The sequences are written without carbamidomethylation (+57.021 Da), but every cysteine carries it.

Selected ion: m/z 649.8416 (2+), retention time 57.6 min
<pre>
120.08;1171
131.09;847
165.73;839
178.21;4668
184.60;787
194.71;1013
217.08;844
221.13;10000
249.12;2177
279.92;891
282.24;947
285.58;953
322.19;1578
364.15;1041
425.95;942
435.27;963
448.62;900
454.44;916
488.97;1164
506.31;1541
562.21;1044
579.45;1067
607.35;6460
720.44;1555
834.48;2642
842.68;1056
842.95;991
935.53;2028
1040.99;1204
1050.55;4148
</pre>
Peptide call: TFDTNITAIFR (confident, 99%)
PTMs: none
Chemical formula: C59H91N15O18
Mass error: +1.5 ppm
Matched intensity: 66%
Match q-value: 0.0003
Measured neutral mass: 1297.669 Da
Marked peaks: 120.08 imm F, 217.08 int. DT, 221.13 a2, 249.12 b2, 322.19 y2, 364.15 b3, 435.27 y3, 506.31 y4, 562.21 b5-NH3, 607.35 y5, 720.44 y6, 834.48 y7, 935.53 y8, 1050.55 y9

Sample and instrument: Digestion protease: trypsin. The fragmentation method was HCD, and the measurements were made on Orbitrap Fusion Lumos.